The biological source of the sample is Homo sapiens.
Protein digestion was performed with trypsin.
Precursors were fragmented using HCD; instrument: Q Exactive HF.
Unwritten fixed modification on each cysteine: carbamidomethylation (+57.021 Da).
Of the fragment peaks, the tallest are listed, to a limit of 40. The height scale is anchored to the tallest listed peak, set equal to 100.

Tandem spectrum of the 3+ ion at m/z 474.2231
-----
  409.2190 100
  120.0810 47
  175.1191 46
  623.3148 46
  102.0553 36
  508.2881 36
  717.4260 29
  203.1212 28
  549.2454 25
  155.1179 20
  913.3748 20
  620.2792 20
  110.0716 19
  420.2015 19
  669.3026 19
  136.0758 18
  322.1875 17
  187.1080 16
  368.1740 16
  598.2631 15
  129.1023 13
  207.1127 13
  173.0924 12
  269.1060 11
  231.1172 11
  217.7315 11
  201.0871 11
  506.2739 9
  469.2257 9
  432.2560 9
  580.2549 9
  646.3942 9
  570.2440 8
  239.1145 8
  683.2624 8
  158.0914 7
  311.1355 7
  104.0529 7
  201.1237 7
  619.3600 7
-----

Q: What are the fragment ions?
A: imm E at 102.06, imm M at 104.05, imm H at 110.07, imm F at 120.08, y1-17 at 158.09, internal-EA-28 at 173.09, y1 at 175.12, internal-VS at 187.11, internal-EA at 201.09, a2 at 203.12, b2 at 231.12, internal-HT at 239.11, internal-MH at 269.11, y2 at 322.19, b3 at 368.17, y3 at 409.22, b4 at 469.23, y4 at 508.29, b5-18 at 580.25, b5 at 598.26, y5 at 623.31, b6 at 669.30, b8 at 913.37

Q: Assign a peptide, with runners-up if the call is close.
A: VMHTEAEDVSFR 99%

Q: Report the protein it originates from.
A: Neurexin-3 (NRXN3, Q9Y4C0), residues 701 to 712.

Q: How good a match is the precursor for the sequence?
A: The error is +1.6 ppm relative to the theoretical m/z of 474.2224.